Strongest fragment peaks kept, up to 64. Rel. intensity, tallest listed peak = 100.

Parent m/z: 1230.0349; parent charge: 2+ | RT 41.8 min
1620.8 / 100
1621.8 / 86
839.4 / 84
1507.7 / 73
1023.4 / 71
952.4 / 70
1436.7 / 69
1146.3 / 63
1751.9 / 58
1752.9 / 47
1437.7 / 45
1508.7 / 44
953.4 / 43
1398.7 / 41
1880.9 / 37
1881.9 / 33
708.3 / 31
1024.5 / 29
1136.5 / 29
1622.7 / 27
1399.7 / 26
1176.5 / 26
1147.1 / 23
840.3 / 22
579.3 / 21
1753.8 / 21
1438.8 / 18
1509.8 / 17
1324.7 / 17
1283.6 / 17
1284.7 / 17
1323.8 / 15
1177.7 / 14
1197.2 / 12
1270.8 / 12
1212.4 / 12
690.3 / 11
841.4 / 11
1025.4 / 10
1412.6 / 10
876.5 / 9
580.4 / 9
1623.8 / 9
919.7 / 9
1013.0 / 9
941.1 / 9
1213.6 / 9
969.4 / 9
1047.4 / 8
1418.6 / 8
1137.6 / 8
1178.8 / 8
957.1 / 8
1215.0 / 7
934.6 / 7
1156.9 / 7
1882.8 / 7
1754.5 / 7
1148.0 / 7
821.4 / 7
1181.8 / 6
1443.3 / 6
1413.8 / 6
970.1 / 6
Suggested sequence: FPAIAAEM(ox)EAEFLALMEGSGDDE (highly likely, 90%)
Modifications: oxidation on M8
Calculated monoisotopic mass: 2458.0556 Da
Precursor error: -0.1 ppm
Cleavages seen: 8 of 22
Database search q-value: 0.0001
Residues whose order the peaks leave open: F1-A10, G18-E23
Peak labels: y6 = 579.3, y7 = 708.3, y8 = 839.4, y9 = 952.4, y10 = 1023.4, y11 = 1136.5, y12 = 1283.6, y13 = 1412.6, b10 = 1047.4, b11 = 1176.5, b13 = 1436.7, b14 = 1507.7, b15 = 1620.8, b16 = 1751.9, b17 = 1880.9, y7-H2O = 690.3, y8-H2O = 821.4, y6 13C = 580.4, y8 13C = 840.3, y9 13C = 953.4, y10 13C = 1024.5, y11 13C = 1137.6, y12 13C = 1284.7, b13 13C = 1437.7, b14 13C = 1508.7, b15 13C = 1621.8, b16 13C = 1752.9, b17 13C = 1881.9

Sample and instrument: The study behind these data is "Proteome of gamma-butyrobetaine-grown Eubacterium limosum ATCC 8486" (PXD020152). The material is from Eubacterium limosum. Conditions of this sample: strain: ATCC 8486; genome: CP019962.1; material: cells; treatment: gamma-butyrobetaine as growth substrate; dose: 50 mM; medium: defined anaerobic low salt medium. Protease: trypsin. Spectra from Orbitrap Fusion. Fragment tolerance: 0.5 m/z.